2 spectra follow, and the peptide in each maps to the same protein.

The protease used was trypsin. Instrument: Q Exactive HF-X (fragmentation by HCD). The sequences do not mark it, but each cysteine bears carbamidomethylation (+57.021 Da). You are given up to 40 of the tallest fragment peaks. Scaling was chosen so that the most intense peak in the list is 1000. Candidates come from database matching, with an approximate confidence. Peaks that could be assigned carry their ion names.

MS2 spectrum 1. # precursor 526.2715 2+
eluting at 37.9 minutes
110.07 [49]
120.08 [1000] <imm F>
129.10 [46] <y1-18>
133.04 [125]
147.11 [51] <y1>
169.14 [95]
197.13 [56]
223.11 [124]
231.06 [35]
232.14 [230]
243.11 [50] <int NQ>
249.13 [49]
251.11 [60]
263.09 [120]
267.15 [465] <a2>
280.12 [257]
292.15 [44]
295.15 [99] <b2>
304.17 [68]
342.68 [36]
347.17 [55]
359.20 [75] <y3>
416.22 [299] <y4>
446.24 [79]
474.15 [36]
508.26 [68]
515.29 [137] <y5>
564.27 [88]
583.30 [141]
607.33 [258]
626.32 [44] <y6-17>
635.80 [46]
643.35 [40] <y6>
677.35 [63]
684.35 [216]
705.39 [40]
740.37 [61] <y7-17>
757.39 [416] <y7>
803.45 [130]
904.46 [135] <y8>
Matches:
1) FFNQVGPDK - 99%
Likely also present: CFDDENITHVDGR (3+), giving y2 = 232.14; y3 = 347.17; y4 = 446.24; y5 = 583.30; y6 = 684.35

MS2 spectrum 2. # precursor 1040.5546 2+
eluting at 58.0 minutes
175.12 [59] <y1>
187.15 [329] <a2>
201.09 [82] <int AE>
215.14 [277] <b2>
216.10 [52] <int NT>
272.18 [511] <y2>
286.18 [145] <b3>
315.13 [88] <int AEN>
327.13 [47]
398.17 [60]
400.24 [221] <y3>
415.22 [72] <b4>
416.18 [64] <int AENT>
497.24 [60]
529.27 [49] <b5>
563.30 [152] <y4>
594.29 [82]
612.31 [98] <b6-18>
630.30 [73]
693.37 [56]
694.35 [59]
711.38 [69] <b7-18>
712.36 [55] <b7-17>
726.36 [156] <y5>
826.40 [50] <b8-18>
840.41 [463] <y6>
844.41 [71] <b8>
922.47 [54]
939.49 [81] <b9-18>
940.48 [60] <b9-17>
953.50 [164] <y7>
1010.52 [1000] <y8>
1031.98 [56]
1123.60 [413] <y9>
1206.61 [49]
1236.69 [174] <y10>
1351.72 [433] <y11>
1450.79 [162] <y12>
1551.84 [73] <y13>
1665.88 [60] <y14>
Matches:
1) TIAENTVDLLGINYYQPR - 99%

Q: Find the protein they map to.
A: Glycoside hydrolase family 1 protein (RAK27_00820, A0AAW9JNN0, Carnobacterium maltaromaticum).

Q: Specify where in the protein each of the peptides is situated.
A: FFNQVGPDK (46-54), TIAENTVDLLGINYYQPR (285-302).

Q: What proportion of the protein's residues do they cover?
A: 27 out of 465 residues (6%).